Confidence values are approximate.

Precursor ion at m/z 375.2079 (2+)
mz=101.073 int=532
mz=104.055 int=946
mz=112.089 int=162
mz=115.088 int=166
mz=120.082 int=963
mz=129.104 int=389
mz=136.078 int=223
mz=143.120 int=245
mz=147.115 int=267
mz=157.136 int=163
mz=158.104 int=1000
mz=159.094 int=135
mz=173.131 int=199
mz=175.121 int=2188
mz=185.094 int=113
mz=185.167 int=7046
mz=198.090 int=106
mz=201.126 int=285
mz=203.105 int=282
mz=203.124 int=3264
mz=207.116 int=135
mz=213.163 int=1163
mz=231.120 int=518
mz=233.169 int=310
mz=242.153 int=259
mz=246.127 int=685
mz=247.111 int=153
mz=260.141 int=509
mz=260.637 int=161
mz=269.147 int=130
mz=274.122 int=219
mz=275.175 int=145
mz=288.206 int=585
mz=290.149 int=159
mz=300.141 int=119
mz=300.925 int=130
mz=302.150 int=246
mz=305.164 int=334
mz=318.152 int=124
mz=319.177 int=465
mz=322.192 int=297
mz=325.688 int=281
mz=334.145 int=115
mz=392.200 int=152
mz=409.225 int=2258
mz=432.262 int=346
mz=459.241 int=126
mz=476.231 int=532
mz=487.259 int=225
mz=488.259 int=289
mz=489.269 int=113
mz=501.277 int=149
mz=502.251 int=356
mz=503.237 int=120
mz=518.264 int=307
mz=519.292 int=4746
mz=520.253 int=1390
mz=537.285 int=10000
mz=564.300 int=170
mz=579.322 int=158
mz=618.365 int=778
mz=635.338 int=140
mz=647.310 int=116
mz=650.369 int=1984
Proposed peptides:
1) MVSIGSR, 0.99
Modifications: none
Calculated monoisotopic mass: 748.3902 Da
Precursor error: +14.8 ppm
Bonds covered: 6 of 6
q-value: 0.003
Measured neutral mass: 748.401 Da
Specificity: one end was not made by the enzyme
Fragment ions:
104.055  immonium M
112.089  immonium R-NH3
175.121  y1
203.124  a2
231.120  b2
300.141  b3-H2O
302.150  y3-NH3
318.152  b3
319.177  y3
432.262  y4
488.259  b5
519.292  y5
618.365  y6

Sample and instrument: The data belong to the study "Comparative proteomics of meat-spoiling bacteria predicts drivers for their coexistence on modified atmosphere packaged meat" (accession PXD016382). The sample was digested using trypsin. Mass spectrometer: Q Exactive HF-X. Fragmentation method: HCD.